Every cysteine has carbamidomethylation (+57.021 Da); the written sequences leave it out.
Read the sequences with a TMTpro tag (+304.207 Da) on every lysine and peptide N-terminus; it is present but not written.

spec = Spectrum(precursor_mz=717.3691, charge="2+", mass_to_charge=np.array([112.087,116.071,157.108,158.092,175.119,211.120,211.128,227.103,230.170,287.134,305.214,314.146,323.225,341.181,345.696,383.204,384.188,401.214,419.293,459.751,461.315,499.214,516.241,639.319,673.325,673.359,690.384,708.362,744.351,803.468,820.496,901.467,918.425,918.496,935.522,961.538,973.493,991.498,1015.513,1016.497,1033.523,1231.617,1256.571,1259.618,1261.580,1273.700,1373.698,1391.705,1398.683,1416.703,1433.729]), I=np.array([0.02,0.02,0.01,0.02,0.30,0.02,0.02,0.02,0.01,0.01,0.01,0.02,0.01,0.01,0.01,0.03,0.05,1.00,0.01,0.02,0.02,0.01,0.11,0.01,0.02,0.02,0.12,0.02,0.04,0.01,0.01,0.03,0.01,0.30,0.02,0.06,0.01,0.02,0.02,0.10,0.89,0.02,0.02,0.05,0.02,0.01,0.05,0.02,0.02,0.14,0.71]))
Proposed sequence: RNDLDDPER
Confidence: 99%
Not ruled out: -
Calculated monoisotopic mass: 1432.7231 Da | Error: +0.4 ppm | Explained intensity: 87% | Cleavages seen: 6 of 8
Peaks accounted for:
ion	m/z
imm R-NH3	112.087
y1-H2O	157.108
y1-NH3	158.092
y1	175.119
internal PE	227.103
y2-NH3	287.134
cleaved tag	305.214
y3-H2O	383.204
y3-NH3	384.188
y3	401.214
b5++	459.751
b1	461.315
y4-NH3	499.214
y4	516.241
b3-NH3	673.359
b3	690.384
parent-H2O++	708.362
y6	744.351
b4	803.468
b5-NH3	901.467
b5	918.496
b6-H2O	1015.513
b6-NH3	1016.497
b6	1033.523
a8	1231.617
b8	1259.618
parent	1433.729

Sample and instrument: The analysed material came from Python bivittatus. Sample conditions: material: heart ventricle tissue; mixed: pooled feeding timepoints (TMT multiplex). Protease for the digest: trypsin. Instrument | Q Exactive HF-X. Note that fragments of known charge are reported as if singly charged.